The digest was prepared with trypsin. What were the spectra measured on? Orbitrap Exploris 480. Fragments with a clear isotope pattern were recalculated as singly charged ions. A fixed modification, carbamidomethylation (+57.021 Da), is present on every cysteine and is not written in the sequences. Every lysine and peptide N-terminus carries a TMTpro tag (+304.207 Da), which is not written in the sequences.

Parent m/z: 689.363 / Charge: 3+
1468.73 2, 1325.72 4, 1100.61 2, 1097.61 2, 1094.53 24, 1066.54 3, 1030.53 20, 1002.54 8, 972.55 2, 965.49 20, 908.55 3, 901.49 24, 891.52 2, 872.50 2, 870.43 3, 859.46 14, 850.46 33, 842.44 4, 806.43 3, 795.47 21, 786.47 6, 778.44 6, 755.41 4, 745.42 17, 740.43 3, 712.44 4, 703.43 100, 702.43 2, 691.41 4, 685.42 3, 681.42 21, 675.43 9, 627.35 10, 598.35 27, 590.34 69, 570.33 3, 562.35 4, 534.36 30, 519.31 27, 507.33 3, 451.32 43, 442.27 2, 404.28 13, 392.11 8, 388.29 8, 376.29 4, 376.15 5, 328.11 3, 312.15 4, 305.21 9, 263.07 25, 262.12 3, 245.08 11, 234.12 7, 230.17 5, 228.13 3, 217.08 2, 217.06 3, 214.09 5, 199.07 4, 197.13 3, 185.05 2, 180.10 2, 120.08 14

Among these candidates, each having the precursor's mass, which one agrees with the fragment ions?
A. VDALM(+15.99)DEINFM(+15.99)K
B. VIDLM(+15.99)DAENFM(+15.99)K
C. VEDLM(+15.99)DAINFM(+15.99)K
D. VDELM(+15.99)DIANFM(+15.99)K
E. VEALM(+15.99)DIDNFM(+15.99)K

Choose A, VDALM(+15.99)DEINFM(+15.99)K.

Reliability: 0.99
Fragment ions:
ion	m/z
y1	451.32
y2	598.35
y3	745.42
y4	859.46
y5	972.55
b1	404.28
b2	519.31
b3	590.34
b4	703.43
b5	850.46
b6	965.49
b7	1094.53
b10	1468.73
y2-CH4SO	534.36
y3-CH4SO	681.42
y4-CH4SO	795.47
y4-NH3	842.44
y5-CH4SO	908.55
b4-H2O	685.42
b5-CH4SO	786.47
b6-CH4SO	901.49
b7-CH4SO	1030.53
a1	376.29
a3	562.35
a4	675.43
a7	1066.54
int. DE-CO	217.08
int. IN	228.13
int. NF-CO	234.12
int. DE	245.08
int. NF	262.12
int. M(+15.99)D	263.07
int. LM(+15.99)D	376.15
int. M(+15.99)DE	392.11
imm. F	120.08
intact tag	305.21